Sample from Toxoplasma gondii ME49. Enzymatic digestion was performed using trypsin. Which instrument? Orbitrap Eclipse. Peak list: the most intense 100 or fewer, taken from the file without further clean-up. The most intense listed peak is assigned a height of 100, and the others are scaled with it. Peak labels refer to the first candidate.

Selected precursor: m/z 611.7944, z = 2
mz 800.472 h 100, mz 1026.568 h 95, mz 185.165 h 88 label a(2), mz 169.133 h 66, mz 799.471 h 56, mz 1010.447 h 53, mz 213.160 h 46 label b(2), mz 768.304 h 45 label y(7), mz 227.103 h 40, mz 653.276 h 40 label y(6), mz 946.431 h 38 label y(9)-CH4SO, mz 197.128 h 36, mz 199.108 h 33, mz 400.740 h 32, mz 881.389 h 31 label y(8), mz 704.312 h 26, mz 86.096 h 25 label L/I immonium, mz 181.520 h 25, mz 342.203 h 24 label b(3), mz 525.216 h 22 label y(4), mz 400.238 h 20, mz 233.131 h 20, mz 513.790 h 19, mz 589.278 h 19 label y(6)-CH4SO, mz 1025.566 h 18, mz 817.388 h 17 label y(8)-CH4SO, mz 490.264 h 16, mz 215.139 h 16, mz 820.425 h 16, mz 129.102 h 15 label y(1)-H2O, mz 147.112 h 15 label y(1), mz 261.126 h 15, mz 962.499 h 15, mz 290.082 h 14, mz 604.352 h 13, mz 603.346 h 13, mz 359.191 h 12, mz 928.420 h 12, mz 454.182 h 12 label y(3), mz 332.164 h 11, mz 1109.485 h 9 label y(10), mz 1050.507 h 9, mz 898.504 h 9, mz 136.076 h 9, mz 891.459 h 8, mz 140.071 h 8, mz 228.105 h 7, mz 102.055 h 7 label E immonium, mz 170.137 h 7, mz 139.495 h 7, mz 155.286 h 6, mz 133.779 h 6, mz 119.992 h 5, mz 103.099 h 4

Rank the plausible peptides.
LVELDGAAC(+57.02)M(+15.99)K
Chance of being right: 99%
Lower-ranked matches: none